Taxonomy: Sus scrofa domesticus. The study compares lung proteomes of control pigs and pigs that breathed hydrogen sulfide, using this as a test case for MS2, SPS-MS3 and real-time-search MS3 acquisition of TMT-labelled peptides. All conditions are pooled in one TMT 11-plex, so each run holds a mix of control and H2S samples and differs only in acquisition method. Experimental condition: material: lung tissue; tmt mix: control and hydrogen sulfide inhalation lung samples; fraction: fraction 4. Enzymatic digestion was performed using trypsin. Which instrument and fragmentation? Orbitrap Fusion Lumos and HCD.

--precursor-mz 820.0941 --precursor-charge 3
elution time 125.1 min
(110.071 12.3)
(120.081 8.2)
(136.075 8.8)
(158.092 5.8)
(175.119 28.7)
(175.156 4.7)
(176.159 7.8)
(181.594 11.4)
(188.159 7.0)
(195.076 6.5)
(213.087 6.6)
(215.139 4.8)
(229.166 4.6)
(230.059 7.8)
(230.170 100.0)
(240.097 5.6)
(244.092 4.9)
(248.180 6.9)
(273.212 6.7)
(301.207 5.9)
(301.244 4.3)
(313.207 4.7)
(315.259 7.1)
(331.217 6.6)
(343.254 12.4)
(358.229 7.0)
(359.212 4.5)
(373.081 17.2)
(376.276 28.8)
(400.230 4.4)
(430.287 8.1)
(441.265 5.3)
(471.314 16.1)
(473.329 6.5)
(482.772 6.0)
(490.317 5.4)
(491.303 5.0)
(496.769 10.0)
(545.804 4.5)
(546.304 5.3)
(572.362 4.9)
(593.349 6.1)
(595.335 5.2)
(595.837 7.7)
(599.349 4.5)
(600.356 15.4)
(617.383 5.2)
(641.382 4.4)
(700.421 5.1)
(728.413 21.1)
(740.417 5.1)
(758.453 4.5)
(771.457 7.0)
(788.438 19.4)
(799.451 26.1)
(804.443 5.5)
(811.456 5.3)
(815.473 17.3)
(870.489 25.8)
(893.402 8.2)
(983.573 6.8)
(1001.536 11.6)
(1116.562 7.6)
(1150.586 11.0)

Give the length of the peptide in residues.
Peptide length = 20 residues.

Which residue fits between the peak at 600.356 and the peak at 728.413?
The gap is 128.057, which matches glutamine (Q), residue mass 128.059.

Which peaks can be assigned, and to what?
ion	m/z
y1	175.119
y6	758.453
y7	815.473
y9	1001.536
y10	1116.562
b1	343.254
b2	471.314
b3	600.356
b4	728.413
b5	799.451
b6	870.489
b7	983.573
y1-NH3	158.092
a1	315.259
a3	572.362
a4	700.421
a5	771.457
internal GEG	244.092
intact tag	230.170

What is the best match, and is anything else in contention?
(+229.16)-LQEQAALETEDGEGLQQTLR
Estimated probability: 0.99
Not ruled out: none found

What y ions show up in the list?
y1, y6, y7, y9 and y10.

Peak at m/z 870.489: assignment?
The ion at m/z 870.489 is b6, corresponding to the first 6 residues (LQEQAA), charge 1+.

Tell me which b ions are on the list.
b1, b2, b3, b4, b5, b6 and b7.